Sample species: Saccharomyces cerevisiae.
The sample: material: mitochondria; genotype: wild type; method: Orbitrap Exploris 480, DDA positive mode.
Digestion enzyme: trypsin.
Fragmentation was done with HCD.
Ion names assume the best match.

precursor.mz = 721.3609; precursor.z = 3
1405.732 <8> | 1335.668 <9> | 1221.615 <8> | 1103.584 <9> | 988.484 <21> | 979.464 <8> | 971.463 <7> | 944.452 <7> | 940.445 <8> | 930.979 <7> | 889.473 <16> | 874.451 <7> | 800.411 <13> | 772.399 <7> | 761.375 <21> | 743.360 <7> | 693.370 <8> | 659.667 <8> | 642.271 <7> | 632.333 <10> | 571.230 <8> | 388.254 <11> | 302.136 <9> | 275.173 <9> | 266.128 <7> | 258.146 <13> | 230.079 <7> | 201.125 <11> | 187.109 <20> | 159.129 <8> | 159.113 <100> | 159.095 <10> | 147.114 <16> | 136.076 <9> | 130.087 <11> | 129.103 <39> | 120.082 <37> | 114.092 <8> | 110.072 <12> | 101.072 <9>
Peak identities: {"y1 +K": 147.114, "y2 +Q": 275.173, "y3 +L": 388.254, "y5 +ED": 632.333, "y6 +E": 761.375, "y7 +K": 889.473, "y10 +NAF": 1221.615, "y12 +AL": 1405.732, "y14^2+ +GH": 800.411, "y16^2+ +NF": 930.979, "y17^2+ +D": 988.484, "b2 +SV": 187.109, "b3 +D": 302.136, "b17^2+": 944.452, "y1-18": 129.103, "y1-17": 130.087, "y2-17": 258.146, "y6-18": 743.360, "y17-18^2+": 979.464, "a2": 159.113, "DN internal": 230.079, "GHA internal": 266.128, "imm. Q": 101.072, "imm. H": 110.072, "imm. F": 120.082}
Top hit: SVDNFGHALNAFKEEDLQK
Posterior probability: 99%
Close rivals: -
Mods: none; Formula: C95H144N26O32; Mass error: +7.8 ppm; Source protein: GrpE protein homolog, mitochondrial (MGE1, P38523); Residues: 124-142; Termini: one end was not made by the enzyme; Order not fixed by the main ion series: S1-V2, N4-F5, G6-H7, A8-L9, N10-F12, E15-D16